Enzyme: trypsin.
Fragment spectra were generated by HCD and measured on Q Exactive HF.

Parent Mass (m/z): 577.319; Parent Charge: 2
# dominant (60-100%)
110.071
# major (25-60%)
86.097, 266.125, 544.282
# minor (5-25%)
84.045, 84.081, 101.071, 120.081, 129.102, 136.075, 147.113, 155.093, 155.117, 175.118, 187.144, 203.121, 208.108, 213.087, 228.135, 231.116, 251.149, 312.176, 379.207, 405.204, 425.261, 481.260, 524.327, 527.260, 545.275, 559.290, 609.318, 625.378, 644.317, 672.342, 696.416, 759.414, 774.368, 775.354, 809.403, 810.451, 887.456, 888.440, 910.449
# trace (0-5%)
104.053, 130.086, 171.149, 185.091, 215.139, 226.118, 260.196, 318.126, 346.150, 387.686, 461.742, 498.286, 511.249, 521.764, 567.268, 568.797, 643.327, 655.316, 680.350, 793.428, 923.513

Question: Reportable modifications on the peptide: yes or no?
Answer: No, nothing to report.

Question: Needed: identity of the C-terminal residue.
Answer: R, arginine.

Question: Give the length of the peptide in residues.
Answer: Peptide length = 10 residues.

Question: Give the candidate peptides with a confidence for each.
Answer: ETLNATVLHR (confident)

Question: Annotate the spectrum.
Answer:
- imm(E-H2O), 84.045
- imm(L/I), 86.097
- imm(H), 110.071
- y1, 175.118
- b2-H2O, 213.087
- y2, 312.176
- y3, 425.261
- b9-H2O²⁺, 481.260
- b5-H2O, 511.249
- y4, 524.327
- parent-NH3²⁺, 568.797
- y5, 625.378
- y6, 696.416
- y7-NH3, 793.428
- y7, 810.451